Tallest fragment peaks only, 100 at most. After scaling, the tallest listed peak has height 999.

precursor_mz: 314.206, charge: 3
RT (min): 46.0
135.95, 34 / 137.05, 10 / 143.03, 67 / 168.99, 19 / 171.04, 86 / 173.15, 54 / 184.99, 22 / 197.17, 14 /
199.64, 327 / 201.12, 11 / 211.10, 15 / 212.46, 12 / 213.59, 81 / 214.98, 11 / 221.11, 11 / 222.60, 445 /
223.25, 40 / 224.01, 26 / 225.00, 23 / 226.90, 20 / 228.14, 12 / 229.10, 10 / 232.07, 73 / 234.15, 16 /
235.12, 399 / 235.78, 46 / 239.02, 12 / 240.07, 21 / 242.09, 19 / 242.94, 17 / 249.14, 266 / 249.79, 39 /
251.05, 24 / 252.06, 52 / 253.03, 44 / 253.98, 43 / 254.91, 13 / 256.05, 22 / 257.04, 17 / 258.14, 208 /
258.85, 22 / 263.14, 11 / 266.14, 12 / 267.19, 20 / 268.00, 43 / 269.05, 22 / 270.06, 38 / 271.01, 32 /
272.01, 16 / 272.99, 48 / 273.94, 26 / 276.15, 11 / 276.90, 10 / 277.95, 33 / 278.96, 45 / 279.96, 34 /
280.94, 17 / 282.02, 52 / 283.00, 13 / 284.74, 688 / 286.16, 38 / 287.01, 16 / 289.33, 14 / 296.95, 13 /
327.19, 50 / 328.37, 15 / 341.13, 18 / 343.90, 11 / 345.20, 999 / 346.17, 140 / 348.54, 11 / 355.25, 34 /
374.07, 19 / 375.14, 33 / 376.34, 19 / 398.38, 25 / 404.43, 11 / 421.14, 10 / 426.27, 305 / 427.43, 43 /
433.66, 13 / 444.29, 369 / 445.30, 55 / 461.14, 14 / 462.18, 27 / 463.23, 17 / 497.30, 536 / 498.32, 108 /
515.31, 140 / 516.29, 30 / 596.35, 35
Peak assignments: 213.59 b4^2; 222.60 y4^2; 232.07 y2; 249.14 b5^2; 258.14 y5^2; 345.20 y3; 355.25 b7^2; 426.27 b4; 427.43 b4 M+1; 444.29 y4; 445.30 y4 M+1; 497.30 b5; 498.32 b5 M+1; 515.31 y5; 516.29 y5 M+1; 596.35 b6
ID: VRAVAVLRG
Certainty: near certain, 99%
Calculated monoisotopic mass: 939.5978 Da; Explained intensity: 53%; Cleavages seen: 4 of 8; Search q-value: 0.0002; Protein's organism: Schizosaccharomyces pombe; Observed mass: 939.596 Da

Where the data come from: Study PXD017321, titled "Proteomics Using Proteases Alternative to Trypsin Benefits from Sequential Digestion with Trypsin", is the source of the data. Sample source (organism): Schizosaccharomyces pombe OY26. The instrument in this experiment was LTQ Orbitrap Elite; ions were fragmented by CID. Fragment masses are of low resolution, good to about 0.5 m/z.